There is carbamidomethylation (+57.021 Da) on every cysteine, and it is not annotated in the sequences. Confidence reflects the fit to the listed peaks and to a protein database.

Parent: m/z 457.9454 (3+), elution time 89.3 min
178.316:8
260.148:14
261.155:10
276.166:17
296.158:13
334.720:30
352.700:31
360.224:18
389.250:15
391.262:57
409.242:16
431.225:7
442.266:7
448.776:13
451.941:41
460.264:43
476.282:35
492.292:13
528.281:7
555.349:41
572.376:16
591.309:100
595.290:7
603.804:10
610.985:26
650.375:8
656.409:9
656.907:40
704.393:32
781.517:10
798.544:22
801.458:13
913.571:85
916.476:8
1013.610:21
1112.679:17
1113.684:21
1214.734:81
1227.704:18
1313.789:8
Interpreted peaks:
- y2+, 276.166
- y3+, 389.250
- y4+, 476.282
- y5+, 591.309
- y5++, 296.158
- y6+, 704.393
- y6++, 352.700
- y7++, 409.242
- z2+, 260.148
- z4+, 460.264
- z7+, 801.458
- z9+, 1013.610
- z10+, 1112.679
- z11+, 1227.704
- b4+, 442.266
- b5+, 555.349
- b6++, 334.720
- b7+, 781.517
- b7++, 391.262
- b8++, 448.776
- b9++, 492.292
- c2+, 261.155
- c3+, 360.224
- c5+, 572.376
- c7+, 798.544
- c8+, 913.571
- c10+, 1113.684
- c11+, 1214.734
- parent-H2O+++, 451.941
Best hit: KDVVILLDSITR
Est. probability: 0.99
Chemical formula: C61H110N16O19
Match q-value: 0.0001
Residues whose order the peaks leave open: none

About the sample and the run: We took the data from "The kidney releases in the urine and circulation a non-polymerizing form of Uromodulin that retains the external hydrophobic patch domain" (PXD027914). Sample conditions: organism: Homo sapiens; method: Orbitrap Fusion Lumos, trypsin digest, EThcD. The digestion used trypsin. The method of fragmentation was EThcD.